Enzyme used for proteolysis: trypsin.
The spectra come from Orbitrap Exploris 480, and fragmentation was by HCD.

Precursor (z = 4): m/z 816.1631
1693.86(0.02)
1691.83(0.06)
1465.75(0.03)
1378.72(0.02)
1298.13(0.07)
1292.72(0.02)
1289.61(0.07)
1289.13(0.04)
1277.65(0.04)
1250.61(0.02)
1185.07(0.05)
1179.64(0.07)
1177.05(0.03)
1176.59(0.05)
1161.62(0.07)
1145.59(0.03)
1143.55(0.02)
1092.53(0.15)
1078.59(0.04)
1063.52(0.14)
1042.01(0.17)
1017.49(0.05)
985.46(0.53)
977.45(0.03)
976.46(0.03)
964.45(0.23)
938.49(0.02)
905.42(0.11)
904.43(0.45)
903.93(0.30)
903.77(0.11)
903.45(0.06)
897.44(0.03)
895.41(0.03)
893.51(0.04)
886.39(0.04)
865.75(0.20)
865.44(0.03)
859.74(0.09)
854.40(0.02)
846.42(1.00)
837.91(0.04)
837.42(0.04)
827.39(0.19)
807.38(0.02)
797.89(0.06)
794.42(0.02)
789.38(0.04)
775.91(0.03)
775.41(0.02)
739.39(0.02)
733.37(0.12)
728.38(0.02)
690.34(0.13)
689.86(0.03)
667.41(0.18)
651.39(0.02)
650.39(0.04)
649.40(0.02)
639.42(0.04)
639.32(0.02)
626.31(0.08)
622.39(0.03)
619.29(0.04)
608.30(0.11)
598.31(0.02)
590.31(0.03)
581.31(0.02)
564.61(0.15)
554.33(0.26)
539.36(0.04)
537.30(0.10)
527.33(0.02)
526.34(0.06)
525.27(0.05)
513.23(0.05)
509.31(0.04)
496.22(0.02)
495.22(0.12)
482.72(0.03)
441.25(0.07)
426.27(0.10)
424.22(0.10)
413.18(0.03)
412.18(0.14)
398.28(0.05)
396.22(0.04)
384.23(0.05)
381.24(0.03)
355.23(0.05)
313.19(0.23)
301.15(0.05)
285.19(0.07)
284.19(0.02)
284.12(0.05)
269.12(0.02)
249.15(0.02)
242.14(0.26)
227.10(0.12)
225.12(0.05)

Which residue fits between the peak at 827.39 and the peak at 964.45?
Between the peaks lies a gap of 137.06, matching histidine (H), for which the residue mass is 137.06.

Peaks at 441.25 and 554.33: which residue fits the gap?
Taking the difference yields 113.08, in agreement with leucine or isoleucine (L/I), residue mass 113.08.

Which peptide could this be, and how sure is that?
LQAAGILPEGQTLYDPESTTIVHHANQAMR
How sure: 99%
Lower-ranked matches: -

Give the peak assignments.
b3 313.19, int. AGIL 355.23, b4 384.23, int. PEGQ 412.18, b5-NH3 424.22, b5 441.25, int. PEGQT 513.23, a6 526.34, b6-NH3 537.30, b6 554.33, y15 3+ 564.61, y5 619.29, int. PEGQTL 626.31, y11 2+ 639.32, a7 639.42, b7-H2O 649.40, b7-NH3 650.39, b7 667.41, y12 2+ 689.86, y6 690.34, y13 2+ 733.37, y14-NH3 2+ 789.38, y14 2+ 797.89, y7 827.39, y15-H2O 2+ 837.42, y15-NH3 2+ 837.91, y15 2+ 846.42, y23 3+ 865.75, b9 893.51, y16-NH3 2+ 895.41, y24 3+ 903.45, y16 2+ 903.93, y16 2+ isotope 904.43, y8 964.45, y17-H2O 2+ 976.46, y17 2+ 985.46, y18 2+ 1042.01, y9 1063.52, b11 1078.59, y19 2+ 1092.53, b12-H2O 1161.62, y10 1176.59, b12 1179.64, y21 2+ 1185.07, y11 1277.65, y23-NH3 2+ 1289.61, b13 1292.72, y23 2+ 1298.13, y13 1465.75, y15 1691.83

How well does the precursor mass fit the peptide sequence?
The theoretical m/z is 816.1635, which gives an error of -0.5 ppm.